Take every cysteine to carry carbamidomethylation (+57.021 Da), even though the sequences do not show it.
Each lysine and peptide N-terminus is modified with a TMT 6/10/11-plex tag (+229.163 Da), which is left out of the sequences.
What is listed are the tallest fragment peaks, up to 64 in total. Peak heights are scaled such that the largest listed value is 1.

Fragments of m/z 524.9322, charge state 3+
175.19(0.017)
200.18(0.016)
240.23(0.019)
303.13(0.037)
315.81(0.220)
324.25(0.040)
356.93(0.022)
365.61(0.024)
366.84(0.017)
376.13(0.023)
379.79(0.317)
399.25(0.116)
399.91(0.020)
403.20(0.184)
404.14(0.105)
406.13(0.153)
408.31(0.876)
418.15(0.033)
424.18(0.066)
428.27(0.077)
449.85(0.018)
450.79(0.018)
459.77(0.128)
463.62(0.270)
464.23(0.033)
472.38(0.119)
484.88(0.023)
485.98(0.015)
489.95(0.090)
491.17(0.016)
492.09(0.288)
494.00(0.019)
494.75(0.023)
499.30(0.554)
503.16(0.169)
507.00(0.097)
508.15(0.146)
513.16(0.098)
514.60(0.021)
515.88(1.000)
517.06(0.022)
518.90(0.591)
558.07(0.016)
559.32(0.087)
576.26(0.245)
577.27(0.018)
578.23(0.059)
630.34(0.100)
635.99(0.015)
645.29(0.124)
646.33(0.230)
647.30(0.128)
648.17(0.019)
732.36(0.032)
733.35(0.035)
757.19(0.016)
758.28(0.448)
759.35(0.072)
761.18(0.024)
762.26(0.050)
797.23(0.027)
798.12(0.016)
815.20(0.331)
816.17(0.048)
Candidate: AEEAQPAAGTDQR (almost certain)
PTMs: only the fixed ones | Monoisotopic mass: 1571.7743 Da | Precursor error: +0.3 ppm | Cleavages seen: 8 of 12 | Taxon: Mus musculus | Observed mass: 1571.775 Da
Peaks accounted for:
303.13: y2
418.15: y3
576.26: y5
324.25: y6^2
815.20: y8
408.31: y8^2
472.38: y9^2
508.15: y10^2
559.32: b3
630.34: b4
758.28: b5
379.79: b5^2
428.27: b6^2
499.30: b8^2
578.23: b10^2
399.25: y8-H2O^2
577.27: y5 M+1
759.35: b5 M+1
816.17: y8 M+1

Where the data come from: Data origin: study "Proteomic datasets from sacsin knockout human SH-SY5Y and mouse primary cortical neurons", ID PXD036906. Sample origin: Mus musculus. The study asks how loss of sacsin, the protein mutated in the inherited cerebellar ataxia ARSACS, causes cellular deficits. Sacsin knockout and wild type human SH-SY5Y cells and mouse primary cortical neurons were profiled by proteome, phosphoproteome, kinome and surfaceome analyses. The single run here is a TMT-multiplexed primary neuron proteome search result that combines both genotypes. Protease used: trypsin. Fragment ions were generated by CID. Fragment m/z values are accurate only to about 0.5.